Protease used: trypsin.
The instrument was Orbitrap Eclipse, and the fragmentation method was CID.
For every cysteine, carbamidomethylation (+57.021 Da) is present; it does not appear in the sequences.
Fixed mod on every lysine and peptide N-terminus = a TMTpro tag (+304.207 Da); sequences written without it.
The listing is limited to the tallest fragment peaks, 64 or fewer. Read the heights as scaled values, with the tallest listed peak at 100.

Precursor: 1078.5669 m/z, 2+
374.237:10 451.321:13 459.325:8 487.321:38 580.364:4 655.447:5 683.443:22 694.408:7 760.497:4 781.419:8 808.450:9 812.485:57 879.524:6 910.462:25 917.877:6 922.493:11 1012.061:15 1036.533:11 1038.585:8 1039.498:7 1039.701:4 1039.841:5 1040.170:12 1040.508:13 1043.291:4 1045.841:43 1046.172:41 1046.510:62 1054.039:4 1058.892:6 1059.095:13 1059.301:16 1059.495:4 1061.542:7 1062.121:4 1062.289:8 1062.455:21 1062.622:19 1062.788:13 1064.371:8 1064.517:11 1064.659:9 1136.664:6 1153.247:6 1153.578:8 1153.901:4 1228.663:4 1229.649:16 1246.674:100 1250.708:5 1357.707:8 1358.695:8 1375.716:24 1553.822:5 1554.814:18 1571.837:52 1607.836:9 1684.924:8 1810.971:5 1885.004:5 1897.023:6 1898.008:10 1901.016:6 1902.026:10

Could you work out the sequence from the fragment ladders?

A neutral mass of 2155.119 Da follows from the precursor at m/z 1078.5669 with charge 2+.

y series from the C-terminal end, starting value H2O + H+ (19.018):
y1 451.321: +432.303 = K(+304.21)
y2 580.364: +129.043 = E
y3 694.408: +114.044 = N
y4 808.450: +114.042 = N
y5 922.493: +114.043 = N
y6 1036.533: +114.040 = N
y8 1246.674: +210.141 = a gap that could be L/I + P
y9 1375.716: +129.042 = E
y11 1571.837: +196.121 = a gap that could be P + V
y12 1684.924: +113.087 = L/I
Going from the last y ion to the whole peptide (MH+): 471.20 = S(+79.97) with the terminal +304.21

The b ladder begins at 1.007 (a proton) and is read from the N-terminus:
b 781.419: +780.412 = a gap, left open
b 910.462: +129.043 = E

So far the sequence reads S(+79.97)L<gap 196.121>E<gap 210.141>NNNNEK, with masses in place of the unread parts. I and L are not distinguished.

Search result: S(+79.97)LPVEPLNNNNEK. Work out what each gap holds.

196.121: PV, 196.121 by calculation
210.141: PL, 210.137 by calculation
Peptide mass: 2155.117 Da (calculated).

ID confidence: 99%
Peak annotations: {"y1": 451.32, "b2-H3PO4": 487.32, "y2": 580.36, "b4-H3PO4": 683.44, "y3": 694.41, "b4": 781.42, "y4": 808.45, "b5-H3PO4": 812.49, "b5": 910.46, "y5": 922.49, "y6": 1036.53, "b8-H3PO4": 1136.66, "y8-H2O": 1228.66, "y8-NH3": 1229.65, "y8": 1246.67, "b9-H3PO4": 1250.71, "y9-H2O": 1357.71, "y9-NH3": 1358.70, "y9": 1375.72, "y11-H2O": 1553.82, "y11-NH3": 1554.81, "y11": 1571.84, "b12-H3PO4": 1607.84, "y12": 1684.92}